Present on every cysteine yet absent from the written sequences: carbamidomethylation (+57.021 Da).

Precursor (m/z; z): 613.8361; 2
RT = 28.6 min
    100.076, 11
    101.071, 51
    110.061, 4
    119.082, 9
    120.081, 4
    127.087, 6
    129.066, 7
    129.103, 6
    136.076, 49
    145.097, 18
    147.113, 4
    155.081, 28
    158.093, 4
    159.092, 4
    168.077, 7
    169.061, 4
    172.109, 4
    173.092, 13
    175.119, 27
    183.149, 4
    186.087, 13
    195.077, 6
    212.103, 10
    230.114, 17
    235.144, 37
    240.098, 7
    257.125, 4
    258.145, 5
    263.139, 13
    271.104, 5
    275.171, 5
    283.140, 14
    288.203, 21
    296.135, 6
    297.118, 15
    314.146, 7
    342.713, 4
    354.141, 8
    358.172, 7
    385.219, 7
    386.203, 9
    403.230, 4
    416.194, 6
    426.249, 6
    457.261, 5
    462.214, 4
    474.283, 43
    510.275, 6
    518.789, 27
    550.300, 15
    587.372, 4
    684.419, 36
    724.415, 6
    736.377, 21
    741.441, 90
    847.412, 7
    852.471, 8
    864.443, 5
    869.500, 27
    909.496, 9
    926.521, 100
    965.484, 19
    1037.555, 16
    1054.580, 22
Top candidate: ATQGQGPIWLR
Confidence: firm
Calculated mass: 1225.6568 Da
Precursor error: +0.7 ppm
Matched intensity: 62%
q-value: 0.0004
Ion assignments:
y8	926.52
y6	741.44
imm Q	101.07
y3	474.28
y5	684.42
b2-H2O	155.08
y1	175.12
y7	869.50
y9	1054.58
y2	288.20
a2	145.10
internal-TQ	230.11
y9-NH3	1037.56
b3-H2O	283.14
b2	173.09
internal-QG	186.09
internal-TQ-H2O	212.10
y8-NH3	909.50
y7-NH3	852.47
internal-QGQ	314.15
b4	358.17
y6-NH3	724.42
y3-NH3	457.26
imm W	159.09
y4	587.37
y1-NH3	158.09
y5 2+	342.71

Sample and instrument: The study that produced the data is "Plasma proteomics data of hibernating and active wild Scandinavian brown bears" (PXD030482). Origin (species): Ursus arctos arctos. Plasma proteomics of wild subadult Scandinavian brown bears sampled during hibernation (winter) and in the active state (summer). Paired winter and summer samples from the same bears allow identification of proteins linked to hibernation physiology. Conditions of this sample: material: blood plasma (EDTA); extract: 50K MWCO filter permeate. The digestion used trypsin. Run on Q Exactive HF, fragmented with HCD.